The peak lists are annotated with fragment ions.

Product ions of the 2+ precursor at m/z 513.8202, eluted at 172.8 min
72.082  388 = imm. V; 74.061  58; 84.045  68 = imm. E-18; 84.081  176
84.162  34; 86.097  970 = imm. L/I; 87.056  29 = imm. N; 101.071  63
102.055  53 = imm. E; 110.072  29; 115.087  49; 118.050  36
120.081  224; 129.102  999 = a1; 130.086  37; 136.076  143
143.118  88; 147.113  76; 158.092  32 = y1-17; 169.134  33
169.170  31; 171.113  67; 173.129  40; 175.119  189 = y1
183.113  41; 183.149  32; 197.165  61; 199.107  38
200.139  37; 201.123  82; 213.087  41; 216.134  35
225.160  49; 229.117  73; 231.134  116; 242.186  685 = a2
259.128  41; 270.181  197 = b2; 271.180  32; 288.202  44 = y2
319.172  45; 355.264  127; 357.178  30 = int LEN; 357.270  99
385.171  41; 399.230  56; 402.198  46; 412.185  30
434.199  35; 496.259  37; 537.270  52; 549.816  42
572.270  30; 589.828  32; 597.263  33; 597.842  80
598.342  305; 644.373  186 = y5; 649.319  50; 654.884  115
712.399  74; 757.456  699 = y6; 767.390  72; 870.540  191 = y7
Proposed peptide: (cam)-VLLENLLR
Posterior probability: 0.85
Not ruled out: anything else - 0.15
Modifications: carbamidomethylation on the N-terminus | Molecular formula: C46H83N13O13 | Theoretical neutral mass: 1025.6233 Da | Precursor error: +2.4 ppm | Share of listed intensity explained: 59% | Bond coverage: 5 of 7 | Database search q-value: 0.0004 | Neutral mass: 1025.626 Da | Residues the ladder does not order: E4-L6

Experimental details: Recorded for this sample: organism: Synechococcus; treatment: cyanophage infection. The enzyme used for digestion was trypsin. Precursors were fragmented using HCD; instrument: Q Exactive.